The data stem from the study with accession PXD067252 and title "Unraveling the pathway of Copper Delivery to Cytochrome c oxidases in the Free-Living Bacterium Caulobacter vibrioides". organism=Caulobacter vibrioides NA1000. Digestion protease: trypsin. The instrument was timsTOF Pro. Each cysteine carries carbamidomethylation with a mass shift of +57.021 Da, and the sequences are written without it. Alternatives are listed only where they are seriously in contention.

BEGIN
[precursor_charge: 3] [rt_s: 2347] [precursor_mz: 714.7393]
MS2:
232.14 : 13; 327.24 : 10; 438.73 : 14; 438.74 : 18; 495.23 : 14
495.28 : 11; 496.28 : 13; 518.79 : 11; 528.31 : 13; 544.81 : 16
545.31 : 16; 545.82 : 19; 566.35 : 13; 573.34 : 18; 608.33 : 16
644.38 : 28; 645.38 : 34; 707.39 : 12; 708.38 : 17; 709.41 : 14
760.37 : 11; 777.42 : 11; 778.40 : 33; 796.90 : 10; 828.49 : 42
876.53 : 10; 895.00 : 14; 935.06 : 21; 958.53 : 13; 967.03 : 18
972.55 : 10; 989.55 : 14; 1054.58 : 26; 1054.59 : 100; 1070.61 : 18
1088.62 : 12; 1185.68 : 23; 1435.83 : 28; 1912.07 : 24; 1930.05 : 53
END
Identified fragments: 232.14 is y2; 573.34 is y5; 644.38 is y6; 828.49 is y8; 1054.59 is y10; 1435.83 is y14; 1930.05 is y19; 707.39 is b7; 989.55 is b10; 495.28 is b10++; 1088.62 is b11; 544.81 is b11++; 1185.68 is b12; 518.79 is y10-H2O++; 709.41 is y14-H2O++; 1912.07 is y19-H2O; 1070.61 is b11-H2O; 545.31 is b11++ 13C; 545.82 is b11++ 13C2
Hits:
- LVAATHNPGKVPEIAALLDGR 90%
PTMs: none; Chemical formula: C95H160N28O28; Theoretical neutral mass: 2141.1957 Da; Precursor mass error: +0.2 ppm; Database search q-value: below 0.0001; Neutral mass: 2141.196 Da; Residues the ladder does not order: L1-V2, A3-N7, P8-K10, I14-A15, L17-D19, G20-R21